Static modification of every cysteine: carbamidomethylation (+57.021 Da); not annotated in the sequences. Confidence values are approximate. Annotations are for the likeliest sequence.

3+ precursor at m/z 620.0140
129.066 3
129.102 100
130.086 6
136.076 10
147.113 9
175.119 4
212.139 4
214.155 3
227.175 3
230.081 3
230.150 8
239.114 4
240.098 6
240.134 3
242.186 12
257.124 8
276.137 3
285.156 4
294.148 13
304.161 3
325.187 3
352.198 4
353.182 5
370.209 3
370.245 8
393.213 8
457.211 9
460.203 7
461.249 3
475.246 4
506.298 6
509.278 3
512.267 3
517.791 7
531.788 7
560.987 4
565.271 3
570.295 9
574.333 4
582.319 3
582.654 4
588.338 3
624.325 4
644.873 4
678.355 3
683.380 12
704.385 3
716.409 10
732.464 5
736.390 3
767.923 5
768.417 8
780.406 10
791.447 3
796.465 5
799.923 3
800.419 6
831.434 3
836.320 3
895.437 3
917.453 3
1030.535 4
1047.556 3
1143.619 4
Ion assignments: 147.113 = y1; 294.148 = y2; 457.211 = y3; 570.295 = y4; 683.380 = y5; 796.465 = y6; 1047.556 = y8; 624.325 = y10++; 582.319 = y14+++; 242.186 = b2; 370.245 = b3; 531.788 = b9++; 644.873 = b11++; 129.102 = y1-H2O; 130.086 = y1-NH3; 230.150 = y2-CH4SO; 276.137 = y2-H2O; 393.213 = y3-CH4SO; 506.298 = y4-CH4SO; 732.464 = y6-CH4SO; 1030.535 = y8-NH3; 736.390 = y12-NH3++; 799.923 = y13-H2O++; 800.419 = y13-NH3++; 370.209 = internal QQI; 136.076 = imm Y; 582.654 = y14+++ 13C
Sequences that fit: {"IKQQIAENHIILYM(ox)K": 0.99}
Chemical formula: C84H140N22O23S | Monoisotopic mass: 1857.0182 Da | Error: +1.0 ppm | Cleavages seen: 11 of 14 | Organism: Aliivibrio salmonicida | Precursor neutral mass: 1857.020 Da | Residues whose order the peaks leave open: Q4-I5, A6-E7, N8-H9

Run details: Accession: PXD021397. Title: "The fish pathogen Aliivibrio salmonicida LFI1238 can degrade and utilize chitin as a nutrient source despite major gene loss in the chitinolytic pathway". Sample source (organism): Aliivibrio salmonicida LFI1238. Conditions of this sample: strain: LFI1238; medium: minimal medium with 1% beta-chitin as sole carbon source; time: mid-exponential phase. Protein digestion was performed with trypsin. Data were collected with HCD fragmentation on Q Exactive.